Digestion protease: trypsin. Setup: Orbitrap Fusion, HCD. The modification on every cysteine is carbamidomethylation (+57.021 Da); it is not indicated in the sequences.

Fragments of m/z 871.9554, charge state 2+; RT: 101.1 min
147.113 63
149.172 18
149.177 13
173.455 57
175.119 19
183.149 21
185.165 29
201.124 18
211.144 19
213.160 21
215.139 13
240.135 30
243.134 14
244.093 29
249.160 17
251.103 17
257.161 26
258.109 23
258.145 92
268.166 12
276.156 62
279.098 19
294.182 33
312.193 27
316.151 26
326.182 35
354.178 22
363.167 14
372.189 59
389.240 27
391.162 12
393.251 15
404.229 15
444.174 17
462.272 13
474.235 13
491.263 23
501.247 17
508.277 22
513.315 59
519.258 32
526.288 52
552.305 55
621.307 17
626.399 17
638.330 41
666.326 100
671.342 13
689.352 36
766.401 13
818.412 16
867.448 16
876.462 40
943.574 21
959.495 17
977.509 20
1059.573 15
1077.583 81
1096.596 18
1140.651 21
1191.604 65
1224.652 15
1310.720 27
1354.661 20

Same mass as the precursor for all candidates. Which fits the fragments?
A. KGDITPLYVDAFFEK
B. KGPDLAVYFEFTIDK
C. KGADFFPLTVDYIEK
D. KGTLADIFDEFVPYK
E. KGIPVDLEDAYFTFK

Candidate C, KGADFFPLTVDYIEK.

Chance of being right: 0.99
Peak labels:
  147.113 y1+ +K
  276.156 y2+ +E
  389.240 y3+ +I
  552.305 y4+ +Y
  766.401 y6+ +VD
  867.448 y7+ +T
  1077.583 y9+ +PL
  1224.652 y10+ +F
  257.161 b3+ +KGA
  372.189 b4+ +D
  519.258 b5+ +F
  666.326 b6+ +F
  876.462 b8+ +PL
  977.509 b9+ +T
  1191.604 b11+ +VD
  1354.661 b12+ +Y
  258.145 y2-H2O+
  1059.573 y9-H2O+
  240.135 b3-NH3+
  354.178 b4-H2O+
  501.247 b5-H2O+
  959.495 b9-H2O+
  491.263 a5+
  638.330 a6+
  183.149 int(PL-CO)
  201.124 int(TV)
  211.144 int(PL)
  215.139 int(LT)
  243.134 int(IE)
  244.093 int(GAD)
  251.103 int(DY-CO)
  279.098 int(DY)
  294.182 int(PLT-H2O)
  312.193 int(PLT)
  316.151 int(TVD)
  391.162 int(GADF)
  526.288 int(PLTVD)
  689.352 int(PLTVDY)